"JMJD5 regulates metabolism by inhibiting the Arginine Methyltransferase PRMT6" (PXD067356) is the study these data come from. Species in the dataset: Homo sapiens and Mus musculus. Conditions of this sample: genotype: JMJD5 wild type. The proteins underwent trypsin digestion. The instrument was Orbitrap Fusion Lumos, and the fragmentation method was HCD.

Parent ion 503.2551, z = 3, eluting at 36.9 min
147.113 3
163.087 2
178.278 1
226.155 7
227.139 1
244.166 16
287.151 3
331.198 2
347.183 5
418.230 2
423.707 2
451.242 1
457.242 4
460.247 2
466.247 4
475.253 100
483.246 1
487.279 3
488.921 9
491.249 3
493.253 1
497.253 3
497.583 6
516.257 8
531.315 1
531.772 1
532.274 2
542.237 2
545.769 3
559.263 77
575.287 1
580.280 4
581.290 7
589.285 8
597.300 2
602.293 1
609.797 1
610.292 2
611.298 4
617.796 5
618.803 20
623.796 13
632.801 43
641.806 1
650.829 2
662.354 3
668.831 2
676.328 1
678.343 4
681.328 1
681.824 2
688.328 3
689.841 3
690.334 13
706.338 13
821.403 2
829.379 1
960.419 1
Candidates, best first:
- [Carbamyl]-FRPDMRMLSSPK [fairly high, 85%]
- none of these [very low, 15%]
Modified residues: carbamylation on the N-terminus
Calculated mass: 1506.7435 Da
Precursor error: -0.0 ppm
Intensity explained: 73%
Bond coverage: 8 of 11
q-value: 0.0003
Neutral mass: 1506.743 Da
Order not shown by the fragments: F1-R2, P3-D4, M5-R6
Assignments: y1 at 147.113 | a1 at 163.087 | y2-H2O at 226.155 | y2-NH3 at 227.139 | y2 at 244.166 | y3 at 331.198 | b2 at 347.183 | y4 at 418.230 | b6²⁺ at 423.707 | y8-H2O²⁺ at 466.247 | y8²⁺ at 475.253 | precursor-H2O³⁺ at 497.253 | precursor-NH3³⁺ at 497.583 | y5 at 531.315 | int MRML at 532.274 | b4-NH3 at 542.237 | b8²⁺ at 545.769 | b4 at 559.263 | b9-H2O²⁺ at 580.280 | y10²⁺ at 581.290 | b9²⁺ at 589.285 | b10-H2O²⁺ at 623.796 | b10²⁺ at 632.801 | y11-NH3²⁺ at 650.829 | y6 at 662.354 | b11²⁺ at 681.328 | b11²⁺ M+1 at 681.824 | b6-NH3 at 829.379 | b7-NH3 at 960.419